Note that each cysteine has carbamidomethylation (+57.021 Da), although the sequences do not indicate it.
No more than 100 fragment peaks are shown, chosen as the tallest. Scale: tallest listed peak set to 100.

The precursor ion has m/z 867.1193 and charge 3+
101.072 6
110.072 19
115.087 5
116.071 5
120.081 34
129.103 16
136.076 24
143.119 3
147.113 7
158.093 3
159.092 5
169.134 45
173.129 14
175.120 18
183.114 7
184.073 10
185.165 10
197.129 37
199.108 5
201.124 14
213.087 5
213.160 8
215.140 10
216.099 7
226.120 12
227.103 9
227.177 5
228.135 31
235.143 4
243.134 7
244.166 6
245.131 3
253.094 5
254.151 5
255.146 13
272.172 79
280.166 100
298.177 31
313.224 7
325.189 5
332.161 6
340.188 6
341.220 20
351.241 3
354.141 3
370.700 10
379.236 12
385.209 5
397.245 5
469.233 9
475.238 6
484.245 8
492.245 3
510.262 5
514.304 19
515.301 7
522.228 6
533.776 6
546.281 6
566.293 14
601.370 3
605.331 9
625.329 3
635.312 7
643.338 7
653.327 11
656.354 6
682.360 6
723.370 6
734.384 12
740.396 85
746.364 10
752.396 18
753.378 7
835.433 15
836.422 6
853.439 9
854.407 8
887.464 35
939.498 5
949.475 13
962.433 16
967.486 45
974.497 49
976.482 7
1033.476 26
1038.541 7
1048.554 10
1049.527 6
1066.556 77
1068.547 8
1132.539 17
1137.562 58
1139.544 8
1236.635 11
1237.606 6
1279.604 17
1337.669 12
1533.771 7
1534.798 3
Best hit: VLTHDSVTNVPVTVYSFPELEPR
Estimated confidence: 99%
Modifications: none
Calculated mass: 2598.3330 Da
Precursor error: +1.2 ppm
Bonds covered: 17 of 22
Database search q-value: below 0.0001
Protein match: Isoform 2 of Large ribosomal subunit protein uL4m (yml6, V5IMN1-2)
Residues: 80-102
Order not shown by the fragments: V1-L2, T3-D5, P11-V12, L20-E21
Annotated peaks: 175.120 [y1], 272.172 [y2], 514.304 [y4], 643.338 [y5], 740.396 [y6], 370.700 [y6(2+)], 887.464 [y7], 974.497 [y8], 1137.562 [y9], 1236.635 [y10], 1337.669 [y11], 213.160 [b2], 566.293 [b5], 653.327 [b6], 752.396 [b7], 853.439 [b8], 967.486 [b9], 484.245 [b9(2+)], 1066.556 [b10], 533.776 [b10(2+)], 682.360 [b13(2+)], 158.093 [y1-NH3], 255.146 [y2-NH3], 625.329 [y5-H2O], 723.370 [y6-NH3], 635.312 [b6-H2O], 734.384 [b7-H2O], 835.433 [b8-H2O], 949.475 [b9-H2O], 475.238 [b9-H2O(2+)], 1048.554 [b10-H2O], 1049.527 [b10-NH3], 185.165 [a2], 169.134 [int(VP-CO)], 173.129 [int(VT-CO)], 183.114 [int(VT-H2O)], 197.129 [int(VP)], 199.108 [int(PE-CO)], 201.124 [int(VT)], 215.140 [int(LT)], 216.099 [int(TN)], 227.103 [int(PE)], 243.134 [int(EL)], 245.131 [int(FP)], 253.094 [int(HD)], 280.166 [int(PVT-H2O)], 298.177 [int(PVT)], 332.161 [int(SFP)], 340.188 [int(PEL)], 354.141 [int(THD)], 397.245 [int(VPVT)], 469.233 [int(PELE)], 110.072 [immonium H], 120.081 [immonium F], 136.076 [immonium Y]

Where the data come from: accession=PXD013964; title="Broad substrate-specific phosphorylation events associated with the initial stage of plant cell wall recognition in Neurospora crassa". The sample was prepared from Neurospora crassa. The study asks how Neurospora crassa changes protein phosphorylation in the first minutes after sensing plant cell wall-related sugars. Sucrose-grown wild-type mycelium was starved briefly, then shifted for 2 min to D-galacturonic acid plus L-rhamnose, D-glucose, D-xylose, cellobiose or glucomannodextrins, or kept for 1 h without carbon, with 4 biological replicates. Global proteome and IMAC-enriched phosphoproteome were measured label-free. Recorded for this sample: strain: FGSC 2489; genotype: wild type; medium: Vogel's salts, pre-grown on 2% sucrose; treatment: cellobiose; dose: 0.5%; time: 2 minute. The protein sample was treated with trypsin for digestion. MS/MS acquired on Q Exactive.